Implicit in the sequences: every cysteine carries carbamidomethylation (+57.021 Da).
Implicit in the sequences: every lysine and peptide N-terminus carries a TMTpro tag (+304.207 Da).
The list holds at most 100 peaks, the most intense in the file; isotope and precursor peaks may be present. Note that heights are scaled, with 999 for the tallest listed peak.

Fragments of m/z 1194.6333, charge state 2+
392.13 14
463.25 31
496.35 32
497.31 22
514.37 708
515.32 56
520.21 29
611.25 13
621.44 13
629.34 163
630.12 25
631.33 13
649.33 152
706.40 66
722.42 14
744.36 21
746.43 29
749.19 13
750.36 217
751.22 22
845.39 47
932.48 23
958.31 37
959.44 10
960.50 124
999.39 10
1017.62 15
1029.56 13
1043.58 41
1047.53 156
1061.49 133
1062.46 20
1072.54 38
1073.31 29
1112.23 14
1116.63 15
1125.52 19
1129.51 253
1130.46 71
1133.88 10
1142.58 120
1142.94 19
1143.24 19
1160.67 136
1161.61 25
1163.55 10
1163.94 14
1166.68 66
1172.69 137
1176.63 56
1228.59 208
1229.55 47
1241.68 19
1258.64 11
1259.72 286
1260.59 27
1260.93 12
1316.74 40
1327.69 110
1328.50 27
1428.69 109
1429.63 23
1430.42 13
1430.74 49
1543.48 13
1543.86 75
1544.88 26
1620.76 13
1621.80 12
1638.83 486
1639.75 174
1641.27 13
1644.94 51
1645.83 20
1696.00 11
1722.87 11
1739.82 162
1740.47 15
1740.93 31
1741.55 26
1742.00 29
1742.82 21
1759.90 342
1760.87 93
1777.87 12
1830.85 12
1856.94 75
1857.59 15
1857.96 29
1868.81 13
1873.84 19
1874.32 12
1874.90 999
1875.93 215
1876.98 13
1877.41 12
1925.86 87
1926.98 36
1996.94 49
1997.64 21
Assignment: SAGETPLTVVGNLTDDPELR (0.99)
Matched intensity: 84% | Bond coverage: 15 of 19 | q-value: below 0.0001 | Measured neutral mass: 2387.252 Da | Stretches of unproven order: P6-L7, P17-R20
Matched peaks: 463.25: b2, 496.35: y4-H2O, 514.37: y4, 515.32: y4 isotope, 520.21: b3, 629.34: y5, 649.33: b4, 744.36: y6, 750.36: b5, 751.22: b5 isotope, 845.39: y7, 932.48: a7, 958.31: y8, 959.44: y8 isotope, 960.50: b7, 1043.58: b8-H2O, 1061.49: b8, 1062.46: b8 isotope, 1072.54: y9, 1129.51: y10, 1130.46: y10 isotope, 1142.58: b9-H2O, 1160.67: b9, 1161.61: b9 isotope, 1228.59: y11, 1229.55: y11 isotope, 1241.68: b10-H2O, 1259.72: b10, 1260.59: b10 isotope, 1316.74: b11, 1327.69: y12, 1328.50: y12 isotope, 1428.69: y13, 1429.63: y13 isotope, 1430.74: b12, 1543.86: b13, 1544.88: b13 isotope, 1638.83: y15, 1639.75: y15 isotope, 1644.94: b14, 1645.83: b14 isotope, 1739.82: y16, 1759.90: b15, 1760.87: b15 isotope, 1856.94: b16-H2O, 1874.90: b16, 1875.93: b16 isotope, 1925.86: y18, 1926.98: y18 isotope, 1996.94: y19

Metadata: organism=Streptomyces formicae. Sample conditions: material: whole-cell biomass; medium: SFM agar; time: 5 days growth. Digestion of the proteins employed trypsin. MS/MS on Orbitrap Eclipse, fragmentation by CID. MS2 resolution: low (0.5 m/z tolerance).